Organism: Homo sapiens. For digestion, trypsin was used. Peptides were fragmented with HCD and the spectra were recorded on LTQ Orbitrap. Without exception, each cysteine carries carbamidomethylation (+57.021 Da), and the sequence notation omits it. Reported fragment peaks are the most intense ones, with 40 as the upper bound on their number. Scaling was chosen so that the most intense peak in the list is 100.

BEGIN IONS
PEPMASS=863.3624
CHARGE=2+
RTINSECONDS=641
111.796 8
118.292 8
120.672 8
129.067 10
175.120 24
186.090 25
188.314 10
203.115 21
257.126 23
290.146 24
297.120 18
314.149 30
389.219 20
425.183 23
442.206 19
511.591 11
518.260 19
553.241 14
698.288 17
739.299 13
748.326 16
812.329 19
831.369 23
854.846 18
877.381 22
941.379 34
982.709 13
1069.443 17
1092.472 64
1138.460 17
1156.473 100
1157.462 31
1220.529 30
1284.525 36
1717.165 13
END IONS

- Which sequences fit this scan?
  GAGQQQSQEM[Oxidation]M[Oxidation]EVDR
Confidence: secure

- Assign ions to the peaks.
  129.067 [b2]; 175.120 [y1]; 186.090 [b3]; 257.126 [int. QQ]; 290.146 [y2]; 297.120 [b4-NH3]; 314.149 [b4]; 389.219 [y3]; 425.183 [b5-NH3]; 442.206 [b5]; 518.260 [y4]; 553.241 [b6-NH3]; 698.288 [y11-NH3²⁺]; 812.329 [y6]; 831.369 [p-CH4SO²⁺]; 854.846 [p-NH3²⁺]; 877.381 [y7-CH4SO]; 941.379 [y7]; 1069.443 [y8]; 1092.472 [y9-CH4SO]; 1138.460 [y9-H2O]; 1156.473 [y9]; 1220.529 [y10-CH4SO]; 1284.525 [y10]